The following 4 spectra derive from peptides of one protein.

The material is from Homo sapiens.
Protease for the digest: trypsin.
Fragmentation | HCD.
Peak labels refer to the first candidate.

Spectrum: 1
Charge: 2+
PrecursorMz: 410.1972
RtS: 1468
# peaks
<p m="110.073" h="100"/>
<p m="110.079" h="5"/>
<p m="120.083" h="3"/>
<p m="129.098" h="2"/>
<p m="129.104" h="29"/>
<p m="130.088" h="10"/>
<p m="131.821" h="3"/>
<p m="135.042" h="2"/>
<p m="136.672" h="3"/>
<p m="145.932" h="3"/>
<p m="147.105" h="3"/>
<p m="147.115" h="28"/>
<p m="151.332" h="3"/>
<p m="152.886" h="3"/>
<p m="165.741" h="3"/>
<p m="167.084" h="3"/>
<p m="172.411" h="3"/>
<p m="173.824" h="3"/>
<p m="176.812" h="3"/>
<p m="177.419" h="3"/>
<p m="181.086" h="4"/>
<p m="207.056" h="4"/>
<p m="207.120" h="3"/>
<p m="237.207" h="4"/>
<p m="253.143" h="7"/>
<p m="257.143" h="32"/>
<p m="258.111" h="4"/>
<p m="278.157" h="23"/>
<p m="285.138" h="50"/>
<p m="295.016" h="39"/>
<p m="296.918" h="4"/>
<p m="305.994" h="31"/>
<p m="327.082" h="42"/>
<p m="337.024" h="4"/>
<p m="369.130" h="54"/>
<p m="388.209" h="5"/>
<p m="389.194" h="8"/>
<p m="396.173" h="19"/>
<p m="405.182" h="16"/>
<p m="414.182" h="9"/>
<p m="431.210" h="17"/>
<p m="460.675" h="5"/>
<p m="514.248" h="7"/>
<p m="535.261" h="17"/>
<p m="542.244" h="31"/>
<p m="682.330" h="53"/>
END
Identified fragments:
ion	m/z
immonium H	110.073
y5	682.330
b2	285.138
a2	257.143
b4	542.244
y1-H2O	129.104
y1	147.115
y2	278.157
b3-H2O	396.173
y4	535.261
internal FEQ	405.182
y1-NH3	130.088
b3	414.182
y3-NH3	389.194
a4	514.248
internal EQ	258.111
immonium F	120.083
Rank 1: HFEQMK - 0.95

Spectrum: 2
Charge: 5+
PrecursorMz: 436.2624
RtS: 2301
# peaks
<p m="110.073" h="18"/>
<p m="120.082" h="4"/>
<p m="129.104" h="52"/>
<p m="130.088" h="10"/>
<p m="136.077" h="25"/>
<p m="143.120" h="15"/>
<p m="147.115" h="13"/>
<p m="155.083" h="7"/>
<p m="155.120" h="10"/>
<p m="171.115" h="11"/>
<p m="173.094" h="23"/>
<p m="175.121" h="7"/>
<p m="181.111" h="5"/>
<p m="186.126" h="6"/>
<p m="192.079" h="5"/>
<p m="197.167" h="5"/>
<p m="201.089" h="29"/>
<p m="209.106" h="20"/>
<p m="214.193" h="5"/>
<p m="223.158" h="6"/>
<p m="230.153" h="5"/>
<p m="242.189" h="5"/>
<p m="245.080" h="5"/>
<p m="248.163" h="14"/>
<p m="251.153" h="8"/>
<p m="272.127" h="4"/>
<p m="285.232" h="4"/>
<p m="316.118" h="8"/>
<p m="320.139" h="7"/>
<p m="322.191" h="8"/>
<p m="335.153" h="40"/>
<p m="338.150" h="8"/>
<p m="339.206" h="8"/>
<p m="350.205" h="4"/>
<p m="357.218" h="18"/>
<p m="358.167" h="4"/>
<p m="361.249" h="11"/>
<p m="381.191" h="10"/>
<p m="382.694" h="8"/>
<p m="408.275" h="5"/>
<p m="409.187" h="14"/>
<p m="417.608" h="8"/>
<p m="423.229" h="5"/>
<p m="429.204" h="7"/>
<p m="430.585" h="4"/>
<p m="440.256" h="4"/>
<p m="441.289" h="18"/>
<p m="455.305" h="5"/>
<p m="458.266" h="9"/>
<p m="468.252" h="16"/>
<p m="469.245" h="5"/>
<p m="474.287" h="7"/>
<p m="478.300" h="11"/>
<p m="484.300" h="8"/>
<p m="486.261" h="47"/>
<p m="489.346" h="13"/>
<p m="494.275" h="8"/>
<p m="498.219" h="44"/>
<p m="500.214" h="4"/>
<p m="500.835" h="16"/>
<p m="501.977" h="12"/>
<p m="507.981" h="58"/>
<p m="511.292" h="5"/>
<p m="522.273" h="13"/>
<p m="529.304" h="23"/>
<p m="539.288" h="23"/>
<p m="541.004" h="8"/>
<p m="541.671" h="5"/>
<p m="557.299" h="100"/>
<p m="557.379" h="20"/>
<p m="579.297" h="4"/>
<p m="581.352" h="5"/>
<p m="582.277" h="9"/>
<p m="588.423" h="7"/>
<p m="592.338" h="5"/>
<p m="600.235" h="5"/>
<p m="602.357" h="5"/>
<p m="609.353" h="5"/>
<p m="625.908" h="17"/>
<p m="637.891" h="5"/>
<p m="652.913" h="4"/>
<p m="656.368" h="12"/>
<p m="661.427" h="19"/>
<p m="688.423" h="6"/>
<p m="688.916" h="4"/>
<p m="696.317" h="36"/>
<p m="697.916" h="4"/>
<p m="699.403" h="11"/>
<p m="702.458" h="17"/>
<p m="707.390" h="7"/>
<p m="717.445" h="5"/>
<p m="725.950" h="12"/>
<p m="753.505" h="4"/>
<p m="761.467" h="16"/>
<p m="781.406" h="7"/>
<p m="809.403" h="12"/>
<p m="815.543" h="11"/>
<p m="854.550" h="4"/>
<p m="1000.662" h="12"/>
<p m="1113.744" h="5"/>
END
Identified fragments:
ion	m/z
b5	557.299
y14+++	507.981
y1-H2O	129.104
b4	486.261
internal EA	201.089
b5-H2O	539.288
a5	529.304
internal EA-CO	173.094
internal AH	209.106
y10++	557.379
y12++	661.427
b3	357.218
immonium H	110.073
y12+++	441.289
y11++	625.908
y6	702.458
y14++	761.467
y9++	500.835
b4-H2O	468.252
internal AV-CO	143.120
internal AEAH	409.187
y2	248.163
y4	489.346
y1	147.115
y13++	725.950
y9	1000.662
b6	656.368
y7	815.543
y3	361.249
internal AV	171.115
y1-NH3	130.088
a4	458.266
y15+++	541.004
y11+++	417.608
y13+++	484.300
internal HL	251.153
internal AHL	322.191
internal EAH	338.150
b3-H2O	339.206
internal DEA	316.118
internal EAH-H2O	320.139
internal LDEA	429.204
internal GK	186.126
internal HL-CO	223.158
a2	214.193
y10	1113.744
y2-H2O	230.153
b2	242.189
internal KLNV	455.305
internal AH-CO	181.111
y7++	408.275
internal DE	245.080
internal AEA	272.127
internal LDE	358.167
y12-NH3++	652.913
Rank 1: KLDEAVAEAHLGKLNVKLTK - 0.99

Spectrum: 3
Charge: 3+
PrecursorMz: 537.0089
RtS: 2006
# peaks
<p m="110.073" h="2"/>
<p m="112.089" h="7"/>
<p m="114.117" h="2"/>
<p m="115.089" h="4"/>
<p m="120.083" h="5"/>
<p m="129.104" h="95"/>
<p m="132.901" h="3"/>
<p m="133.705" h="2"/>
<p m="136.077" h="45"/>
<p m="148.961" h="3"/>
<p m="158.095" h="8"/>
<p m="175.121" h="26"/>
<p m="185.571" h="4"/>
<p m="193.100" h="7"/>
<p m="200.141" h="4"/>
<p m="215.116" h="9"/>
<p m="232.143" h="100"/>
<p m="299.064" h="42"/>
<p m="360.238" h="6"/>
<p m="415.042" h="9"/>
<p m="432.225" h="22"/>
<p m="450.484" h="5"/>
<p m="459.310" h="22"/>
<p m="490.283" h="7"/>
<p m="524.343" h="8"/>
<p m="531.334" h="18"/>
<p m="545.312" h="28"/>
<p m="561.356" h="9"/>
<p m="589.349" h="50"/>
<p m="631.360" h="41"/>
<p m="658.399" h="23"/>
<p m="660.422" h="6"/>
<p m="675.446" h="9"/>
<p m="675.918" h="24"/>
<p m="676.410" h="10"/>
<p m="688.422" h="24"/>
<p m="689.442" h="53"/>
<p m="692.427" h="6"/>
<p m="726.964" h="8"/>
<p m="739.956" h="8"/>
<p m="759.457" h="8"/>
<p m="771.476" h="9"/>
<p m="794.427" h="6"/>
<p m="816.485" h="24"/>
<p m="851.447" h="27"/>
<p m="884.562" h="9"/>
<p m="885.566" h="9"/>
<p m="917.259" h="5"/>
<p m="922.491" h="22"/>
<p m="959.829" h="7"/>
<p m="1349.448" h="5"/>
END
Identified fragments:
ion	m/z
y2	232.143
b12++	689.442
y5	545.312
y1	175.121
y12-NH3++	675.918
y6	658.399
y4	432.225
prec-NH3+++	531.334
y7	771.476
y8 isotope	885.566
y2-NH3	215.116
y8	884.562
y13-NH3++	739.956
b9-NH3++	524.343
y1-NH3	158.095
immonium R-NH3	112.089
Rank 1: LKNGRRIILLAEGR - 0.98

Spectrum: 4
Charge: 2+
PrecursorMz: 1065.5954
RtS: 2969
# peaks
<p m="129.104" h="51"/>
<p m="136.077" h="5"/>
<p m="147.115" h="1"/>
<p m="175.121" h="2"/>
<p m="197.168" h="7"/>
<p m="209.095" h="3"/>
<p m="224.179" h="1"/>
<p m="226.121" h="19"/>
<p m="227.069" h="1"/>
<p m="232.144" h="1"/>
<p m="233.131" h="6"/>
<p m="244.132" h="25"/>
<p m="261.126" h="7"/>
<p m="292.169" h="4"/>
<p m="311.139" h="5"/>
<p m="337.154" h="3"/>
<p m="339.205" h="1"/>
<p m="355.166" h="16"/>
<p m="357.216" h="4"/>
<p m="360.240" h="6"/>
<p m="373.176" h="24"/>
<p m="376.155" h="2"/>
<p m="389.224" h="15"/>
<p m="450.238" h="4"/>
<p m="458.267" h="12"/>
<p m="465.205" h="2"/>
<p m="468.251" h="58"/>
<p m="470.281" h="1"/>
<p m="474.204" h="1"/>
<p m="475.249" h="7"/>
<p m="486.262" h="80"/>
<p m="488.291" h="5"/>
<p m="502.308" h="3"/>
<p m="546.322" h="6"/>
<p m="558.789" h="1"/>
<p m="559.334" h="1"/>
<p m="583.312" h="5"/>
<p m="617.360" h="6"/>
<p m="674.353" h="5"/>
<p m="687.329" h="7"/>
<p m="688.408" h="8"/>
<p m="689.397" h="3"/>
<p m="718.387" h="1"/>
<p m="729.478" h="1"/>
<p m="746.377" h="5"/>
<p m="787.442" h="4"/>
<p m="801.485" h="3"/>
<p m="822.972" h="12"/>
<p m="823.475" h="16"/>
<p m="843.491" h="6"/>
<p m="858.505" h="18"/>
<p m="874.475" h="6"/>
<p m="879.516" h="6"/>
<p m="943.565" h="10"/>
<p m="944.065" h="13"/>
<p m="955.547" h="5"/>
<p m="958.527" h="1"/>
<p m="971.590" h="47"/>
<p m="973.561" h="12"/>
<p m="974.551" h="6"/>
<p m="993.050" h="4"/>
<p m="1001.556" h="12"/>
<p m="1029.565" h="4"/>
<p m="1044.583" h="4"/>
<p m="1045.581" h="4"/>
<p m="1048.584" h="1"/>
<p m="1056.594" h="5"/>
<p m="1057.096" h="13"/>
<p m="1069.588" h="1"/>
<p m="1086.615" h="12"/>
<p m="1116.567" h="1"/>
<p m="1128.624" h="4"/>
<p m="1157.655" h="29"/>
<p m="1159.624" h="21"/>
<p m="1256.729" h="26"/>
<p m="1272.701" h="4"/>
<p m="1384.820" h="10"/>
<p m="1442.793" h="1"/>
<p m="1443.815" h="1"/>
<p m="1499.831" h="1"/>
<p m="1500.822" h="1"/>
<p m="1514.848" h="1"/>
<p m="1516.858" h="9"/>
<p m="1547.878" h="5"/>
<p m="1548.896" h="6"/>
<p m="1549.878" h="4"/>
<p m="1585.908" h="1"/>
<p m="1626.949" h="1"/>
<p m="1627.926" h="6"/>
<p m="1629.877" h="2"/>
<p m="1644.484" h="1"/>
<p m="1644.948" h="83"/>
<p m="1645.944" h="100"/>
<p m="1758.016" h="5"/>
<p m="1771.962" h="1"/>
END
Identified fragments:
ion	m/z
y15 isotope	1645.944
y15	1644.948
b4	486.262
b4-H2O	468.251
y1-H2O	129.104
y9	971.590
y11	1157.655
y12	1256.729
internal DK	244.132
b3	373.176
b10	1159.624
y8	858.505
y15++ isotope	823.475
b3-H2O	355.166
internal PYK	389.224
y17++ isotope	944.065
prec-NH3++	1057.096
y15++	822.972
y10	1086.615
a4	458.267
y17++	943.565
y13	1384.820
internal PY	261.126
internal PY-CO	233.131
y5	617.360
y4	546.322
y3	360.240
y16++	879.516
b7	874.475
y15-NH3	1627.926
prec-H2O++	1056.594
b6	746.377
internal PYKV	488.291
b5	583.312
y16	1758.016
y14	1547.878
b8-H2O	955.547
immonium Y	136.077
internal DKL	357.216
b9 isotope	1045.581
internal YK	292.169
b9	1044.583
b11	1272.701
internal KLPY	502.308
y7	801.485
a6	718.387
b2-H2O	227.069
y10-NH3	1069.588
y1	147.115
b13	1442.793
internal PYKVA	559.334
y15-H2O	1626.949
Rank 1: [Acetyl]-SDKLPYKVADIGLAAWGRK - 0.99

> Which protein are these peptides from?
Adenosylhomocysteinase (AHCY, P23526).

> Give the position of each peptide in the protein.
SDKLPYKVADIGLAAWGRK (2-20), HFEQMK (286-291), LKNGRRIILLAEGR (330-343), KLDEAVAEAHLGKLNVKLTK (389-408).

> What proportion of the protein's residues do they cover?
14%, that is 59 of 432 residues.